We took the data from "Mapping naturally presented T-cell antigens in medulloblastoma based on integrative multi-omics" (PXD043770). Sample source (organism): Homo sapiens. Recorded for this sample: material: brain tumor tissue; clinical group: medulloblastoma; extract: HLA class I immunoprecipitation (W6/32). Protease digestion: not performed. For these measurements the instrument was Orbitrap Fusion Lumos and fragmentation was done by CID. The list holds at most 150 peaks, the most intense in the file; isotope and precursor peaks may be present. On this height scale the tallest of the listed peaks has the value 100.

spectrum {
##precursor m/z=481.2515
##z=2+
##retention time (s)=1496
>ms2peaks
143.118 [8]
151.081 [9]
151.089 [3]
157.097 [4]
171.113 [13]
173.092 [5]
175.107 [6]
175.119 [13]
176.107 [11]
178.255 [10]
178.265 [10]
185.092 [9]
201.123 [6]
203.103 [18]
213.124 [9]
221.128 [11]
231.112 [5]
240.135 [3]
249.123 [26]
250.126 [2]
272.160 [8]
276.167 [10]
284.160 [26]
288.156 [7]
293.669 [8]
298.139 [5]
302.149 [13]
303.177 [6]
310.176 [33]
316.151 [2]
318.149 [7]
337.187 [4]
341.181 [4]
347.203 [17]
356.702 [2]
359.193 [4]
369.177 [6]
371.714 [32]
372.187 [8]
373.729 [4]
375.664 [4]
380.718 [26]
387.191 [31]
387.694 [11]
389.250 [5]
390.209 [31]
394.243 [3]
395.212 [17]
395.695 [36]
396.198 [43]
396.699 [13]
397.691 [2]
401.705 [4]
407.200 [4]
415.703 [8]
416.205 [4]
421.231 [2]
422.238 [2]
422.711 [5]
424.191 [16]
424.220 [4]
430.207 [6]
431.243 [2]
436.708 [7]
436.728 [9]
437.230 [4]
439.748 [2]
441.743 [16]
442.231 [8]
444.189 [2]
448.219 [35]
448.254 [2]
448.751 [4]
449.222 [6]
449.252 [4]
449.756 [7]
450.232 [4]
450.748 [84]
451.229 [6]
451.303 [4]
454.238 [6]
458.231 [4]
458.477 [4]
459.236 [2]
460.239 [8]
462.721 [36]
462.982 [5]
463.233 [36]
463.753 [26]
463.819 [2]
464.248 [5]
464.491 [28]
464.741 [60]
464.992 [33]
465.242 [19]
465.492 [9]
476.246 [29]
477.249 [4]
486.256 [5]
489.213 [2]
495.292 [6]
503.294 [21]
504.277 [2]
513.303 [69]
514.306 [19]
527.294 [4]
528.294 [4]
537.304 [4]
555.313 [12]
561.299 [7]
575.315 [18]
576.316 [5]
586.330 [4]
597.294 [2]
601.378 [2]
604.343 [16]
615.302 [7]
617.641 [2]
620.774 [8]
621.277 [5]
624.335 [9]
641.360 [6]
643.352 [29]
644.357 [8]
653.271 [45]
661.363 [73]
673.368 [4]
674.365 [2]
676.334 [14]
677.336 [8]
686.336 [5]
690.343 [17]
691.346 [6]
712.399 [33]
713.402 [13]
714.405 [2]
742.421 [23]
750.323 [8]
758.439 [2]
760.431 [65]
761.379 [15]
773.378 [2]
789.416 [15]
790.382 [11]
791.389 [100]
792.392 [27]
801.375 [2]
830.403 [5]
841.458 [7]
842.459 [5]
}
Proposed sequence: AVTDVEATR (confidence 99%)
Modifications: none | Chemical formula: C39H68N12O16 | Theoretical neutral mass: 960.4876 Da | Mass error: +0.9 ppm | Matched intensity: 21% | Cleavages seen: 7 of 8 | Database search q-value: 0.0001 | Protein match: Copine-1 (CPNE1, Q99829) | Protein positions: 424-432 | Order taken from the database: A1-V2
Ion assignments: 143.12: a2; 171.11: b2; 175.12: y1; 272.16: b3; 276.17: y2; 298.14: int. VTD-H2O; 316.15: int. VTD; 347.20: y3; 369.18: b4-H2O; 387.19: b4; 396.20: y7++; 396.70: y7++ isotope; 436.73: y8-H2O++; 437.23: y8-H2O++ isotope; 458.23: y4-H2O; 459.24: y4-H2O isotope; 476.25: y4; 477.25: y4 isotope; 486.26: b5; 575.32: y5; 576.32: y5 isotope; 615.30: b6; 686.34: b7; 690.34: y6; 691.35: y6 isotope; 773.38: y7-H2O; 791.39: y7; 792.39: y7 isotope
Likely interfering peptide: TTVGTLSQR/2 at m/z 481.77, with 203.10: b2; 303.18: y2; 359.19: b4; 390.21: y3; 460.24: b5; 503.29: y4; 604.34: y5; 661.36: y6; 760.43: y7